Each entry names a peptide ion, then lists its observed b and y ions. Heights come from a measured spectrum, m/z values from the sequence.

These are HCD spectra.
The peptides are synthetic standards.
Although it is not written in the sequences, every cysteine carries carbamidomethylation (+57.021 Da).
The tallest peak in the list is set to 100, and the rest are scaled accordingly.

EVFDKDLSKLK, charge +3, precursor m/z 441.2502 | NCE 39
'147.113','100' y1
'229.118','22' b2
'238.166','4' y4^2
'260.197','85' y2
'294.708','4' y5^2
'388.292','30' y3
'416.269','24' y7^2
'473.782','20' y8^2
'475.324','72' y4
'547.316','11' y9^2
'588.408','33' y5
'619.309','9' b5
'703.435','59' y6
'831.530','13' y7
'946.557','9' y8

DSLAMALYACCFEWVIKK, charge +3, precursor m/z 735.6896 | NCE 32
'147.113','33' y1
'203.066','65' b2
'275.208','67' y2
'316.150','92' b3
'387.187','87' b4
'388.292','48' y3
'487.360','33' y4
'518.228','8' b5
'555.294','2' y8^2
'589.265','10' b6
'635.310','33' y9^2
'670.828','48' y10^2
'673.440','35' y5
'752.360','100' y11^2
'802.482','17' y6
'808.902','63' y12^2
'844.420','85' y13^2
'909.941','83' y14^2
'945.459','71' y15^2
'949.551','23' y7
'1002.001','12' y16^2
'1109.581','37' y8
'1269.612','58' y9
'1340.649','71' y10
'1503.712','35' y11
'1616.796','6' y12

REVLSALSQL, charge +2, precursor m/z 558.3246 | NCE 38
'132.102','8' y1
'260.160','5' y2
'286.151','2' b2
'347.193','2' y3
'385.219','5' b3
'428.748','4' b8^2
'498.303','7' b4
'585.336','20' b5
'656.373','100' b6
'769.457','41' b7
'856.489','17' b8
'984.547','7' b9